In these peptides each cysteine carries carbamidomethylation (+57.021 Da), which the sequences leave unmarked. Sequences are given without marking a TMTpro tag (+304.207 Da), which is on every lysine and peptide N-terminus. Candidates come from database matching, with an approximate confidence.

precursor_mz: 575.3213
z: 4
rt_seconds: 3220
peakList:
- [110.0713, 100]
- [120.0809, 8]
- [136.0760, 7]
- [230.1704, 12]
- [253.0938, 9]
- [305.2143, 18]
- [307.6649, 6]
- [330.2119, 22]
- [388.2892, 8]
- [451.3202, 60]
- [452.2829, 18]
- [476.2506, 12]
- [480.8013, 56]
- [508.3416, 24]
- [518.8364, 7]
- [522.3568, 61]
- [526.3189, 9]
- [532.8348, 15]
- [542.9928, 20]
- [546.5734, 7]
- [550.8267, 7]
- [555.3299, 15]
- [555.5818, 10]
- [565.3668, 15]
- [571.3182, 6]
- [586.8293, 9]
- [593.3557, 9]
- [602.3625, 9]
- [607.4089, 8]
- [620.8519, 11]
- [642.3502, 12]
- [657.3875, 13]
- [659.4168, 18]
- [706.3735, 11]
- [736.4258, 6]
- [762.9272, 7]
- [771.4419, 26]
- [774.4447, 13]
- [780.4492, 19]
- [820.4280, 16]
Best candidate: FIIRGS[+79.9663]PQQIDHAK (confident)
PTMs: phosphorylation on S6; Theoretical neutral mass: 2297.2542 Da; Bond coverage: 9 of 13; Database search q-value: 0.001; Termini: one end was not made by the enzyme; Order taken from the database: I3-S6, P7-Q8
What each peak is: 110.0713 H immonium; 120.0809 F immonium; 253.0938 DH internal; 305.2143 intact tag; 330.2119 y3²⁺; 451.3202 y1; 452.2829 b1; 480.8013 b6-H3PO4²⁺; 522.3568 y2; 550.8267 parent-H3PO4⁴⁺; 565.3668 b2; 593.3557 b8-H3PO4²⁺; 620.8519 y8²⁺; 642.3502 b8²⁺; 657.3875 b9-H3PO4²⁺; 659.4168 y3; 706.3735 b9²⁺; 771.4419 b11-H3PO4²⁺; 774.4447 y4; 820.4280 b11²⁺

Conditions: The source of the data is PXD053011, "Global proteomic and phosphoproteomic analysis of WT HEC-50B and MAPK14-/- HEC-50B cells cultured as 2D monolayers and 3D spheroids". The biological material was derived from Homo sapiens. The study asks how 3D spheroid culture, which mimics malignant peritoneal effusion, changes the proteome and phosphoproteome of high grade endometrial carcinoma cells, and whether the kinase MAPK14 (p38a) is needed for these changes. Wild type and MAPK14 knockout HEC-50B cells were grown as 2D monolayers or 3D spheroids for 12 days in biological triplicate, then TMTpro 16plex labelled and pooled. These runs are the phosphopeptide-enriched fractions of the pooled plex. Experimental condition: strain: HEC-50B; material: cells; time: 12 days culture; extract: phosphopeptides (Fe-NTA enrichment); mixed conditions: wild type and MAPK14 knockout, 2D monolayer and 3D spheroid; fraction: 2. Protease used: trypsin. Mass spectrometer: Orbitrap Exploris 480. Fragmentation method: HCD.